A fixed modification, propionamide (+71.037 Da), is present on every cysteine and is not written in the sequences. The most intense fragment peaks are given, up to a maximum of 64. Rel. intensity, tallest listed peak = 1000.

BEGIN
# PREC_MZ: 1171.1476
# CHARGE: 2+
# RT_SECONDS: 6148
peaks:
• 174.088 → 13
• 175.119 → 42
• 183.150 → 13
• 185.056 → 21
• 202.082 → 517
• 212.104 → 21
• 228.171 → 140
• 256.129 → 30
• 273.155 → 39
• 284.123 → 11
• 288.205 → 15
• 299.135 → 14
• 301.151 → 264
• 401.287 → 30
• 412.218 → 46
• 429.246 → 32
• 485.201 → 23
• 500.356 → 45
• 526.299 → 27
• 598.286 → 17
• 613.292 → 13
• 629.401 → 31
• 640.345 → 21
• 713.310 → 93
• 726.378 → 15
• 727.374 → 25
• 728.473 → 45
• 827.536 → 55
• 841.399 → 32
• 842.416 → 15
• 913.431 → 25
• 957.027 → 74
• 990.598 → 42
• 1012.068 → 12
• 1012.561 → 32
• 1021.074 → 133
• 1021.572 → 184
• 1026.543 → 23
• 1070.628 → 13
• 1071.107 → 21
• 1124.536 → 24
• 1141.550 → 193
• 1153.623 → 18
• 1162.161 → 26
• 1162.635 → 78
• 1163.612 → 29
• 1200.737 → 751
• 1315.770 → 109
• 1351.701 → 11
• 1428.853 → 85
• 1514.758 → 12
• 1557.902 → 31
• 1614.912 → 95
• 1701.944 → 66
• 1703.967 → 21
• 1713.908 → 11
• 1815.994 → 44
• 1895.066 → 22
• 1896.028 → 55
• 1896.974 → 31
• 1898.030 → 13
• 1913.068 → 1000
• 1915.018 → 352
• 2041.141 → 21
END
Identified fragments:
- 174.088: a2+
- 175.119: y1+
- 185.056: b2-NH3+
- 202.082: b2+
- 212.104: int. PN
- 228.171: int. VK
- 273.155: a3+
- 284.123: b3-NH3+
- 288.205: y2+
- 299.135: int. PNS
- 301.151: b3+
- 401.287: y3+
- 412.218: b4-NH3+
- 429.246: b4+
- 485.201: int. PNSGE
- 500.356: y4+
- 526.299: b5+
- 598.286: int. PNSGEL
- 629.401: y5+
- 640.345: b6+
- 727.374: b7+
- 728.473: y6+
- 827.536: y7+
- 913.431: b9+
- 957.027: y17++
- 990.598: y8+
- 1012.068: y18-H2O++
- 1012.561: y18-NH3++
- 1021.074: y18++
- 1021.572: y18++ iso1
- 1124.536: b11-NH3+
- 1141.550: b11+
- 1162.635: prec-NH3++
- 1200.737: y10+
- 1315.770: y11+
- 1351.701: b13+
- 1428.853: y12+
- 1514.758: b14+
- 1557.902: y13+
- 1614.912: y14+
- 1701.944: y15+
- 1815.994: y16+
- 1896.028: y17-NH3+
- 2041.141: y18+
Shortlist:
* SNVKPNSGELDPLYVVEVLLR	99%
Elemental formula: C105H173N27O33
Backbone bonds with an ion: 18 of 20
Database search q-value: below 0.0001
Protein: Exosome RNA helicase MTR4 (MTREX, P42285)
Position in protein: 681-701
Protein's organism: Homo sapiens
Neutral mass: 2340.281 Da
Residues whose order the peaks leave open: S1-N2, P12-L13

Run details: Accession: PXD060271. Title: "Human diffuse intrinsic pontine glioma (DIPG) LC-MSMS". Derived from Homo sapiens. Proteins were subjected to digestion with trypsin. The peptide ions were fragmented by HCD; the mass spectrometer was Q Exactive HF.